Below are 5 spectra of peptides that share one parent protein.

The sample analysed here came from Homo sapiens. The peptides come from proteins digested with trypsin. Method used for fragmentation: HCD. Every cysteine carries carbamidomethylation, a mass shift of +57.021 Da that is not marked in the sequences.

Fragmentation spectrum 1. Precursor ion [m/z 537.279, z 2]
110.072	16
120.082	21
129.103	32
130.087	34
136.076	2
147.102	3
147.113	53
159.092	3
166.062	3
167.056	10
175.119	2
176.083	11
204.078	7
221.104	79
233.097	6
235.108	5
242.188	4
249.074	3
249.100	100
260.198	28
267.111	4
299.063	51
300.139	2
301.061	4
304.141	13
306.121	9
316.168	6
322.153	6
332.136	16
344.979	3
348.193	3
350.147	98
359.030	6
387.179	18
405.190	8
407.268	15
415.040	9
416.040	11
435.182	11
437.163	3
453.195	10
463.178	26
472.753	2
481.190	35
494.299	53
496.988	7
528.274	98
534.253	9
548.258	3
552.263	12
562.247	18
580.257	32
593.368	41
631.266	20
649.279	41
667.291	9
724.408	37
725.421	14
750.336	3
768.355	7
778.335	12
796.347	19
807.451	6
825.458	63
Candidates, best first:
* [-17.0265]-QHTMVSFLK	confident
Explained peaks: 110.072: H immonium, 120.082: F immonium, 129.103: y1-H2O, 130.087: y1-NH3, 147.113: y1, 221.104: a2, 233.097: int. TM, 235.108: int. SF, 242.188: y2-H2O, 249.100: b2, 260.198: y2, 322.153: a3, 332.136: b3-H2O, 348.193: int. SFL, 350.147: b3, 407.268: y3, 453.195: a4, 463.178: b4-H2O, 472.753: y8-H2O 2+, 481.190: b4, 494.299: y4, 528.274: prec-H2O 2+, 552.263: a5, 562.247: b5-H2O, 580.257: b5, 593.368: y5, 649.279: b6-H2O, 667.291: b6, 724.408: y6, 796.347: b7-H2O, 807.451: y7-H2O, 825.458: y7

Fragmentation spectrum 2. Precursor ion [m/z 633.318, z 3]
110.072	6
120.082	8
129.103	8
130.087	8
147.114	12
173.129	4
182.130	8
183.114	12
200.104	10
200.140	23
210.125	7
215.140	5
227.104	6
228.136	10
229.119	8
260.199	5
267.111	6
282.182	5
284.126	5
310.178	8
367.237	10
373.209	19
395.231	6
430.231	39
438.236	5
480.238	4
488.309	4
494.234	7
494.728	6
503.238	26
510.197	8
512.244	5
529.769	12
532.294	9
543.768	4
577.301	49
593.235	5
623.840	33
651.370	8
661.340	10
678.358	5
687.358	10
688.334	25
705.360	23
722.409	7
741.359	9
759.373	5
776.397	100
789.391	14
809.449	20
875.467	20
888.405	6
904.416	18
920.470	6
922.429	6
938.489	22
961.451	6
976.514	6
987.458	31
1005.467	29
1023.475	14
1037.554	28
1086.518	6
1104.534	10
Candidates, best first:
* EGLIHEQDTVAQFGPQ[+0.9840]K	confident
Explained peaks: 110.072: H immonium, 120.082: F immonium, 129.103: y1-H2O, 130.087: y1-NH3, 147.114: y1, 200.104: int. AQ, 227.104: int. PQ[+0.9840], 267.111: int. HE, 284.126: int. GPQ[+0.9840], 373.209: y3, 395.231: b4-H2O, 430.231: y4, 438.236: y8 2+, 503.238: b9-H2O 2+, 510.197: int. HEQD, 512.244: b9 2+, 532.294: b5-H2O, 577.301: y5, 688.334: y6-NH3, 705.360: y6, 759.373: y7-NH3, 776.397: y7, 789.391: b7-H2O, 875.467: y8, 904.416: b8-H2O, 922.429: b8, 976.514: y9, 1005.467: b9-H2O, 1023.475: b9, 1104.534: b10-H2O

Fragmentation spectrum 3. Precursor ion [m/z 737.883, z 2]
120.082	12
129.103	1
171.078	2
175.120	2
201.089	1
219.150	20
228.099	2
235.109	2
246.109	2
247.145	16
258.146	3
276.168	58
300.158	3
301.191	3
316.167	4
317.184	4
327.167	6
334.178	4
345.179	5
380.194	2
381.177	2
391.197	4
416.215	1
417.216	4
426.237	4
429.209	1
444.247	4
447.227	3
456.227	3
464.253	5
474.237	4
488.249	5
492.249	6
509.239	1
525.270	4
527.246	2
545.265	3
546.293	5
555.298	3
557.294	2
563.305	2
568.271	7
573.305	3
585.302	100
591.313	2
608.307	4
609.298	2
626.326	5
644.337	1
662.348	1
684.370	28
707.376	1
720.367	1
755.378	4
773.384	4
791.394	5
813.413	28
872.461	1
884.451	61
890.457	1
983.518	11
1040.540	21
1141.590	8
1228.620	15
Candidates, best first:
* VFSTGVAEVPPDTR	confident
Explained peaks: 120.082: F immonium, 175.120: y1, 201.089: int. AE, 219.150: a2, 228.099: int. STG-H2O, 235.109: int. FS, 246.109: int. STG, 247.145: b2, 258.146: int. TGV, 276.168: y2, 300.158: int. VAE, 316.167: b3-H2O, 334.178: b3, 345.179: int. STGV, 391.197: y3, 417.216: b4-H2O, 464.253: a5, 474.237: b5-H2O, 488.249: y4, 492.249: b5, 568.271: y5-NH3, 573.305: b6-H2O, 585.302: y5, 591.313: b6, 644.337: b7-H2O, 662.348: b7, 684.370: y6, 773.384: b8-H2O, 791.394: b8, 813.413: y7, 872.461: b9-H2O, 884.451: y8, 890.457: b9, 983.518: y9, 1040.540: y10, 1141.590: y11, 1228.620: y12

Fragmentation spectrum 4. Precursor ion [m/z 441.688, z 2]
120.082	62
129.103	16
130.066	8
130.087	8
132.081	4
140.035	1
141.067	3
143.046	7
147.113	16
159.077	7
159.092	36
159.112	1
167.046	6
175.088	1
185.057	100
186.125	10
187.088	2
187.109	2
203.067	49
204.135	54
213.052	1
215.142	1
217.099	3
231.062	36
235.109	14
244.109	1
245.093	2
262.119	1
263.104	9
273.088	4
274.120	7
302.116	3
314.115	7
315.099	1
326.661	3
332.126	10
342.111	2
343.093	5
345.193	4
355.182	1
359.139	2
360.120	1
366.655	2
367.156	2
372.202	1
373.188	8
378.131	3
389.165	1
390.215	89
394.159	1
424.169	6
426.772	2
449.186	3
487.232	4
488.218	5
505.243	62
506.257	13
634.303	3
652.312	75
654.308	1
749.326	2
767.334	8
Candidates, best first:
* DDFDWGK	confident
Explained peaks: 120.082: F immonium, 129.103: y1-H2O, 130.087: y1-NH3, 147.113: y1, 159.092: W immonium, 186.125: y2-H2O, 187.109: y2-NH3, 203.067: a2, 204.135: y2, 213.052: b2-H2O, 231.062: b2, 235.109: int. DF-CO, 244.109: int. WG, 263.104: int. DF, 274.120: int. DW-CO, 302.116: int. DW, 326.661: y5 2+, 359.139: int. DWG, 360.120: b3-H2O, 372.202: y3-H2O, 373.188: y3-NH3, 378.131: b3, 390.215: y3, 449.186: int. FDW, 487.232: y4-H2O, 488.218: y4-NH3, 505.243: y4, 634.303: y5-H2O, 652.312: y5, 749.326: y6-H2O, 767.334: y6

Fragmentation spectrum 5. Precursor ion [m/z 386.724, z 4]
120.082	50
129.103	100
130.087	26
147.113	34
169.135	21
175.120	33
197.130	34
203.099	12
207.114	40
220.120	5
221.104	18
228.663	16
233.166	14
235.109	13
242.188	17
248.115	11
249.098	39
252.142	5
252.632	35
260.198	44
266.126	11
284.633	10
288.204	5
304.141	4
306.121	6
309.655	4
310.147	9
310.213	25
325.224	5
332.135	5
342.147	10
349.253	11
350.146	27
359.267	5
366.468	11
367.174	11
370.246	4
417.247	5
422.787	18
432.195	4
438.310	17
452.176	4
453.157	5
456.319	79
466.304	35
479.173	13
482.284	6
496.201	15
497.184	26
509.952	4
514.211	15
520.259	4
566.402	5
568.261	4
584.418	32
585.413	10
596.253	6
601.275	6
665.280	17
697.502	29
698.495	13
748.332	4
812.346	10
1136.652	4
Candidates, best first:
* QHTM[+15.9949]VSFLKPVLK	confident
Explained peaks: 120.082: F immonium, 129.103: y1-H2O, 130.087: y1-NH3, 147.113: y1, 169.135: int. PV-CO, 197.130: int. PV, 207.114: int. SF-CO, 228.663: y4 2+, 235.109: int. SF, 242.188: y2-H2O, 248.115: b2-H2O, 249.098: b2-NH3, 260.198: y2, 266.126: b2, 310.213: int. PVL, 325.224: int. KPV, 342.147: b6-NH3 2+, 349.253: y6 2+, 350.146: b3-NH3, 359.267: y3, 367.174: b3, 422.787: y7 2+, 438.310: y4-H2O, 456.319: y4, 466.304: y8 2+, 496.201: b4-H2O, 497.184: b4-NH3, 514.211: b4, 584.418: y5, 596.253: b5-NH3, 697.502: y6

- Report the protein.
  Gamma-tubulin complex component 5 (TUBGCP5, Q96RT8).

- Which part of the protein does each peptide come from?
  DDFDWGK (139-145), VFSTGVAEVPPDTR (415-428), QHTMVSFLK (545-553), QHTMVSFLKPVLK (545-557), EGLIHEQDTVAQFGPQK (857-873).

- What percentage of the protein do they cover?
  The covered part amounts to 51 of 1024 residues (5%).